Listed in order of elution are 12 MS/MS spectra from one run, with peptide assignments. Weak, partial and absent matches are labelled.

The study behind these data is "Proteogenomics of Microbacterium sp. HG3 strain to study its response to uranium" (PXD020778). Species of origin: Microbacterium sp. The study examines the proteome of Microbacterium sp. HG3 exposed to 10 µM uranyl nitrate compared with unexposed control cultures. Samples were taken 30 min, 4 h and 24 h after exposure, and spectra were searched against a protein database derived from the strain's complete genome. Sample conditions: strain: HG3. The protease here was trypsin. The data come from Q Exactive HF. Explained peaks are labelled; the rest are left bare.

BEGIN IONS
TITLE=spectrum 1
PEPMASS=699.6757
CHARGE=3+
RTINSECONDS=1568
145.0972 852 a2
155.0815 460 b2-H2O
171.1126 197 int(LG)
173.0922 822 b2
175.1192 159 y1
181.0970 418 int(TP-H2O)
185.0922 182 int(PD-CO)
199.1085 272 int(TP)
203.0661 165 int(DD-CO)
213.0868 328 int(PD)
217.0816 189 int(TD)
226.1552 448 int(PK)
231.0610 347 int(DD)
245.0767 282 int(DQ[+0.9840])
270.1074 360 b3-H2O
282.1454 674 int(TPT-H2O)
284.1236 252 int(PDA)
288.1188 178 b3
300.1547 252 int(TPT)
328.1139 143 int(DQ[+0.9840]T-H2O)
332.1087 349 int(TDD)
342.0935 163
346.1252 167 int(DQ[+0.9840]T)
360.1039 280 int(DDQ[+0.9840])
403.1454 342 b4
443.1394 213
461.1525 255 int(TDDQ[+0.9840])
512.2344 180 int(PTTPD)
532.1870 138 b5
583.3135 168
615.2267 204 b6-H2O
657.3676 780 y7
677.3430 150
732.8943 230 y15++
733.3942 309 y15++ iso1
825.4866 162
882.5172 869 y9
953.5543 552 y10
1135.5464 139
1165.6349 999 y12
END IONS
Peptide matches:
  ATDDQ[+0.9840]TPTTPDAPKPALGGSR (prob. 95%)
Molecular formula: C87H141N25O35
Calculated monoisotopic mass: 2096.0022 Da
Share of listed intensity explained: 93%
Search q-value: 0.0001
Observed mass: 2096.005 Da

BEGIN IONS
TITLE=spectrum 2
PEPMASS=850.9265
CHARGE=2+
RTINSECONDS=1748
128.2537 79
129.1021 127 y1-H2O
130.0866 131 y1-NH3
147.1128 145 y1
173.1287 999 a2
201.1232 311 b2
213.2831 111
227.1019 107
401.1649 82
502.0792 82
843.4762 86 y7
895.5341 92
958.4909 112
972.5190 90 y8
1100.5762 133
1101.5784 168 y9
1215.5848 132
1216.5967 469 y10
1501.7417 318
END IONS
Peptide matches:
  SLNGIDEENN[+0.9840]RPTLK (prob. 60%)
  SLNGIDEEN[+0.9840]NRPTLK (prob. 20%)
  other (prob. 20%)
Observed mass: 1699.838 Da

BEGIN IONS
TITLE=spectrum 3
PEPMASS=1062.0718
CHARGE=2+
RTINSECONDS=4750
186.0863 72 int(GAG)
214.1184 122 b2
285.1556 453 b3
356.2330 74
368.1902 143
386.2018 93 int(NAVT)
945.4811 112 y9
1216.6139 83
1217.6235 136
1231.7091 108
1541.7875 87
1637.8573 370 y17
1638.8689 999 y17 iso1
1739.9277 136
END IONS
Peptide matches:
  VNAVTPGPVASAITDQLQGAGR as its M+1 isotope (prob. 60%)
  other (prob. 40%)
Observed mass: 2122.129 Da (M+1 peak)

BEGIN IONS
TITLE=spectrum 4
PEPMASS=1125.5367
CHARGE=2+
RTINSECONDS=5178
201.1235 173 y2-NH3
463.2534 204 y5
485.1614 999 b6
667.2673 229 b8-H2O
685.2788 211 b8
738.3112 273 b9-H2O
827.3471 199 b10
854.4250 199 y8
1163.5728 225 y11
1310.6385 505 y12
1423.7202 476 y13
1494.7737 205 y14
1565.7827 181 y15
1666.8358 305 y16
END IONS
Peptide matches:
  AN[-17.0265]GSGDVTAALFTAHYVETGSAK (prob. 35%)
  other (prob. 65%)
Observed mass: 2249.059 Da

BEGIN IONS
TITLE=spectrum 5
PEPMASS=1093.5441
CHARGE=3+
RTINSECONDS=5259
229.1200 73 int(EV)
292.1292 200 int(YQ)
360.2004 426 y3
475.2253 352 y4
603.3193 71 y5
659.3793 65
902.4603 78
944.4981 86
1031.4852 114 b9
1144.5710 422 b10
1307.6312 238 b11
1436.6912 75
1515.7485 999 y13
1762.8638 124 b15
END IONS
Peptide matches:
  KSTLEVEDEIYQVEVPMEDVVEIKN[+0.9840]GQR as its M+1 isotope (prob. 90%)
Molecular formula: C141H229N35O52S
Calculated monoisotopic mass: 3276.6072 Da
Share of listed intensity explained: 91%
Observed mass: 3277.610 Da (M+1 peak)

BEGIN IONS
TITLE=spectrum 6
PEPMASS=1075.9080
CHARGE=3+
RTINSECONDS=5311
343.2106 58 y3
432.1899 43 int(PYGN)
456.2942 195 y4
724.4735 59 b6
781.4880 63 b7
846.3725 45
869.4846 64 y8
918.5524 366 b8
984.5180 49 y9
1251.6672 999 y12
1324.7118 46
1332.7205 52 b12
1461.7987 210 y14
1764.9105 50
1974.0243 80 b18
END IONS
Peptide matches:
  RLVELLGHPTESPYGNPIPGLDQLGDLPAR as its M+1 isotope (prob. 75%)
  RLVELLGHPTESPYGN[+0.9840]PIPGLDQLGDLPAR (prob. 15%)
Observed mass: 3224.702 Da (M+1 peak)

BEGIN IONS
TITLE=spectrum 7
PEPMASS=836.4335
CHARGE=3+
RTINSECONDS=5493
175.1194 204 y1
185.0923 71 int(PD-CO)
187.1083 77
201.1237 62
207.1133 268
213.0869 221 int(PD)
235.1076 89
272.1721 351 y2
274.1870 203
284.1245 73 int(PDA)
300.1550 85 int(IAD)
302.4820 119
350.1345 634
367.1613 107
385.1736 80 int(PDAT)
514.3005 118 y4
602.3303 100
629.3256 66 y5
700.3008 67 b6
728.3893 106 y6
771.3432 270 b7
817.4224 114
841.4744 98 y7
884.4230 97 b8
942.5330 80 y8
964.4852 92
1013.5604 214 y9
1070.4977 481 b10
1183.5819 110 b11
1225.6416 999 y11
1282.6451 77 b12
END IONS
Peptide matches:
  FTQHN[+0.9840]AAIADLVPDATIVDLEPR (prob. 55%)
  FTQ[+0.9840]HNAAIADLVPDATIVDLEPR (prob. 40%)
Observed mass: 2506.279 Da

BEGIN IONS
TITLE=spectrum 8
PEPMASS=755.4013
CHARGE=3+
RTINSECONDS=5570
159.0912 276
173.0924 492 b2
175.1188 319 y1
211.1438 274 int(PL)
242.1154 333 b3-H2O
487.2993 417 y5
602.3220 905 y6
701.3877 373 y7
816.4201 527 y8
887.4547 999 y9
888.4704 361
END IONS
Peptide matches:
  TASFPLVKN[+0.9840]GYVVADVDAALGR (prob. 90%)
Molecular formula: C102H162N26O32
Calculated monoisotopic mass: 2263.1848 Da
Share of listed intensity explained: 88%
Observed mass: 2263.182 Da

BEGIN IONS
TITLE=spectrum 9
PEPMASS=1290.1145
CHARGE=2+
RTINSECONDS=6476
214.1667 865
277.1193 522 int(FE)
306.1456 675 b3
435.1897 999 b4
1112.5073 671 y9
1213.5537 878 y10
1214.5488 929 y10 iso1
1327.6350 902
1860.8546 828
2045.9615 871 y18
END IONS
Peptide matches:
  SAFEVGEGYEALLTADYSQIEMR (prob. 55%)
  other (prob. 45%)
Observed mass: 2578.214 Da

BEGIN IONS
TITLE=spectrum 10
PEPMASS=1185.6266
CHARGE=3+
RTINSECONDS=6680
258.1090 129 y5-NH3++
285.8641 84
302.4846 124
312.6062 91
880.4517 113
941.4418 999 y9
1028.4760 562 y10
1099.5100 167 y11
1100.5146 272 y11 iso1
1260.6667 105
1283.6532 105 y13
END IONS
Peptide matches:
  AVYPSSVIM[+15.9949]NVVPAQVAGVQEIALASPPQSDQGGR as its M+3 isotope (prob. 50%)
  other (prob. 50%)
Observed mass: 3553.858 Da (M+3 peak)

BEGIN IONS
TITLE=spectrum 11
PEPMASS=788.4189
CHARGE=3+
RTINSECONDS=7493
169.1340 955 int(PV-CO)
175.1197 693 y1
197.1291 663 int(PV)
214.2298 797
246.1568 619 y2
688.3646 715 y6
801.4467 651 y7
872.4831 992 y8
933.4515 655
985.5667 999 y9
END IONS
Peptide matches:
  AFVNEYSGLEAPVLALDDLVAR as its M+1 isotope (prob. 90%)
Molecular formula: C107H168N26O34
Calculated monoisotopic mass: 2361.2216 Da
Share of listed intensity explained: 81%
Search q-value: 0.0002
Observed mass: 2362.235 Da (M+1 peak)

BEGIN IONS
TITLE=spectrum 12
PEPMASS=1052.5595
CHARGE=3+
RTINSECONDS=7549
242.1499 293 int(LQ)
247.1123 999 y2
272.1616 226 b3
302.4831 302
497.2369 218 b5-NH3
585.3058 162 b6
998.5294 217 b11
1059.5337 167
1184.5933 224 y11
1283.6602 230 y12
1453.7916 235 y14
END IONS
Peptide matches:
  SALQNAASIAALFLTTEAVVADKPEKTPAPM (prob. 60%)
  other (prob. 40%)
Observed mass: 3154.657 Da